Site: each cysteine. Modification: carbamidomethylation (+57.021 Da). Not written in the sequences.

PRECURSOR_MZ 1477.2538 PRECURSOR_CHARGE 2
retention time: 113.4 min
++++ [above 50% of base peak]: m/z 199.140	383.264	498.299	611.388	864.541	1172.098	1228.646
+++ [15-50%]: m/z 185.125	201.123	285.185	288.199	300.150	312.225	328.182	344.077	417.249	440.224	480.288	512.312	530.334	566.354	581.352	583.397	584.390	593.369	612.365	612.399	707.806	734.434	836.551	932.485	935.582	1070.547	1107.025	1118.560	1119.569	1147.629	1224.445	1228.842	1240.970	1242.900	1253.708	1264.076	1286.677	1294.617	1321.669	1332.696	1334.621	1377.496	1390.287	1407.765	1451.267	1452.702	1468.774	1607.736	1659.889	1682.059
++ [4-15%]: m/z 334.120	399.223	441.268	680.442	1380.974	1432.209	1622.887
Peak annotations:
498.30 → b(5)
383.26 → b(4)
864.54 → b(9)
611.39 → b(6)
530.33 → y(4)
1332.70 → y(12)
512.31 → y(4)-H2O
417.25 → y(3)
1321.67 → y(25)++
480.29 → b(5)-H2O
288.20 → y(2)
1468.77 → prec-NH3++
932.49 → y(8)
312.23 → b(3)
1659.89 → y(15)
1118.56 → y(10)
593.37 → b(6)-H2O
935.58 → b(10)
1147.63 → b(12)-H2O
1407.77 → b(14)
Best hit: VVIADLPGVADDELDVTLDADESALELR
How sure: strong, 90%
Elemental formula: C127H209N31O49
Calculated monoisotopic mass: 2952.4815 Da
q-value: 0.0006

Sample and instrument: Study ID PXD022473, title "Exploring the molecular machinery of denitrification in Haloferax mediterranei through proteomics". Taxon: Haloferax mediterranei ATCC 33500. Conditions of this sample: strain: R-4 (ATCC 33500); material: membrane fraction (detergent micelles); genotype: wild type; treatment: anaerobic with 50 mM nitrate (denitrifying); time: 6 days anaerobic incubation; medium: 20% salt water with 0.5% yeast extract; extract: Triton X-100 solubilised membrane proteins; method: reversed-phase peptide LC, positive ESI QTOF, Auto MS/MS. Digestion protease: trypsin. Fragmentation type: CID.